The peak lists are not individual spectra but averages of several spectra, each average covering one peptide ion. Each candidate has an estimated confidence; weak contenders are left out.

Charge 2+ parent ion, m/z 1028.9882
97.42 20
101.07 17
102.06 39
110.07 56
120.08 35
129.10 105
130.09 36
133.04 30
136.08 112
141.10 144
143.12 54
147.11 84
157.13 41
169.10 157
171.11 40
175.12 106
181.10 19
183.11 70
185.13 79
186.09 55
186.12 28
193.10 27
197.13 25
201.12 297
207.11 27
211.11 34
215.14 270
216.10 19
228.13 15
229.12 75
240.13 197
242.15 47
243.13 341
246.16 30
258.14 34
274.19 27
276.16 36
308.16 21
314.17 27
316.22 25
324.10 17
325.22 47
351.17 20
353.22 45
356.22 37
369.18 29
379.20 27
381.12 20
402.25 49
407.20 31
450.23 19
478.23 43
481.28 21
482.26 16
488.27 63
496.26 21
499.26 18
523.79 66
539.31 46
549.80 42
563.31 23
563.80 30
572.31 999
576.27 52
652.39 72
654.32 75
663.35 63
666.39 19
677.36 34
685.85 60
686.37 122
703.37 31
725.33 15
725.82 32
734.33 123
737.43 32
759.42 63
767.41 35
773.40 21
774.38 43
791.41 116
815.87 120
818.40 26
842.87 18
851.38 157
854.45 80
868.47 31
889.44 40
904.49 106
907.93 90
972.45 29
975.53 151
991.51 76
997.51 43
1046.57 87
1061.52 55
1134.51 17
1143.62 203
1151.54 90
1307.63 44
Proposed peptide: IEIAYC(cam)GVC(cam)HSDLHQVR
Probability correct: 65%
Also possible: IEIAYC(cam)GVC(cam)HSDIHQVR - 35%
Interpreted peaks for the first candidate: 101.07 (Q immonium); 102.06 (E immonium); 110.07 (H immonium); 133.04 (C(cam) immonium); 136.08 (Y immonium); 157.13 (int IA-CO); 175.12 (y1); 185.13 (int IA); 201.12 (int DL-CO); 215.14 (a2); 228.13 (int QV); 229.12 (int DL); 243.13 (b2); 274.19 (y2); 314.17 (int EIA); 324.10 (int YC(cam)); 356.22 (b3); 381.12 (int YC(cam)G); 402.25 (y3); 496.26 (y8(2+)); 539.31 (y4); 572.31 (b5-H2O); 576.27 (y9(2+)); 652.39 (y5); 654.32 (y11(2+)); 725.33 (y12-H2O(2+)); 725.82 (y12-NH3(2+)); 734.33 (y12(2+)); 767.41 (y6); 815.87 (y13(2+)); 842.87 (y14-NH3(2+)); 851.38 (y14(2+)); 854.45 (y7); 907.93 (y15(2+)); 972.45 (y16(2+)); 991.51 (y8); 1134.51 (y9-NH3); 1151.54 (y9); 1307.63 (y11)

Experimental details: Organism of origin: Escherichia coli. The fragmentation method was HCD.